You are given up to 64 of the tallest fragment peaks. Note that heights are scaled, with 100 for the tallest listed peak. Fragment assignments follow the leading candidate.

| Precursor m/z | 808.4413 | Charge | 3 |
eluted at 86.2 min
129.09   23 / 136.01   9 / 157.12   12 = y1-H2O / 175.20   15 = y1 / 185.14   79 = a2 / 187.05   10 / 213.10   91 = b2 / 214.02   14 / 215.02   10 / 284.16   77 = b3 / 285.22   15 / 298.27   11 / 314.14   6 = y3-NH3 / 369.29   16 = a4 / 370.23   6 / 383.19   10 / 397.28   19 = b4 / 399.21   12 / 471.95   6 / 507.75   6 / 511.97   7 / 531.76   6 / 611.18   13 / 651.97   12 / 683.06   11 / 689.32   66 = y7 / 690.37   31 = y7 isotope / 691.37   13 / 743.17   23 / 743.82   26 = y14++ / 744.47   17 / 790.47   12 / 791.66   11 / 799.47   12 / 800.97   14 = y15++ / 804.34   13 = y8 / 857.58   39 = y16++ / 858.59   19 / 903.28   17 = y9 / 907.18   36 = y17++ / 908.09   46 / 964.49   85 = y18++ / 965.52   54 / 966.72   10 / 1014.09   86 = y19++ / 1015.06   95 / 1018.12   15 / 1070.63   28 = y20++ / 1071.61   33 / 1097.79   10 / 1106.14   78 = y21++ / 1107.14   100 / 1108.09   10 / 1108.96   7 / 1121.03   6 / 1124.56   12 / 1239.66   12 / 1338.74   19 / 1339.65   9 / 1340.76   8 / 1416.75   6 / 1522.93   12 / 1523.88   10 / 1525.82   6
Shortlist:
- LVAIVDVIDQNRALVDGPCTGVR: 99%
Formula: C104H179N31O33S | Calculated mass: 2422.3002 Da | Explained intensity: 52% | Order not fixed by the main ion series: L1-V2, Q10-L14, G17-V22

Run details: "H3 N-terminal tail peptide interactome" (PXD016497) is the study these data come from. In terms of species, the sample is from Xenopus laevis. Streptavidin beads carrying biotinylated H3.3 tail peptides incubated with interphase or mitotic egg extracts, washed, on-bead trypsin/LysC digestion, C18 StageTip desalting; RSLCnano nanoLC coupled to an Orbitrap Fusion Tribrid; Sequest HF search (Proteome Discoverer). The proteins were cleaved with trypsin. Fragmentation | HCD. Expect fragment mass errors of up to 0.5 m/z.